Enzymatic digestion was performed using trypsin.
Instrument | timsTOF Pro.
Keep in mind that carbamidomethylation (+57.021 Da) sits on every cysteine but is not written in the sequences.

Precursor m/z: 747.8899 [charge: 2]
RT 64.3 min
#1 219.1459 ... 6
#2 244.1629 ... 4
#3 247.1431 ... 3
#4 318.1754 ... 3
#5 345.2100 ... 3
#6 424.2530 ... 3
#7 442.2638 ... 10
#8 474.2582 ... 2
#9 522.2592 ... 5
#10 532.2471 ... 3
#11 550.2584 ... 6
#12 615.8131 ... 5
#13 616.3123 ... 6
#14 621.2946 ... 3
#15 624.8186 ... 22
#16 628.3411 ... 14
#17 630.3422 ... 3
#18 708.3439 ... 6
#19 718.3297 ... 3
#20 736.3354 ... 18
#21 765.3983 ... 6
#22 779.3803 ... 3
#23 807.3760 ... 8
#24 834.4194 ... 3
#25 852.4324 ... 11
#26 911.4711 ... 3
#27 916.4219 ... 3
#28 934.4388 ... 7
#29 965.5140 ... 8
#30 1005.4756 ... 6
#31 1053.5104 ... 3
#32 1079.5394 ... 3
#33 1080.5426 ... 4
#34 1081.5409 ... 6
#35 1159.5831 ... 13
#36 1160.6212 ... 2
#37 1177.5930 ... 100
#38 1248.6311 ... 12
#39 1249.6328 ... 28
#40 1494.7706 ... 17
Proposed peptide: FVAPDLSHWPTPK
Est. probability: 0.99
Monoisotopic mass: 1493.7667 Da; Precursor mass error: -1.0 ppm; Matched intensity: 76%; Source protein: Complement C3-like (LOC116042833, A0A8C9X1I5); Location: 1200-1212; Order not fixed by the main ion series: F1-V2, P12-K13
Peak annotations: 1177.5930 y10, 624.8186 y11^2+, 736.3354 internal PDLSHW, 1494.7706 parent, 628.3411 y5, 1159.5831 y10-H2O, 1248.6311 y11, 852.4324 y7, 442.2638 y4, 965.5140 y8, 219.1459 a2, 550.2584 internal PDLSH, 616.3123 y11-H2O^2+ isotope, 765.3983 y6, 615.8131 y11-H2O^2+, 244.1629 y2, 1080.5426 y9, 424.2530 y4-H2O, 345.2100 y3, 318.1754 b3, 1053.5104 b9, 834.4194 y7-H2O, 247.1431 b2, 474.2582 y8-H2O^2+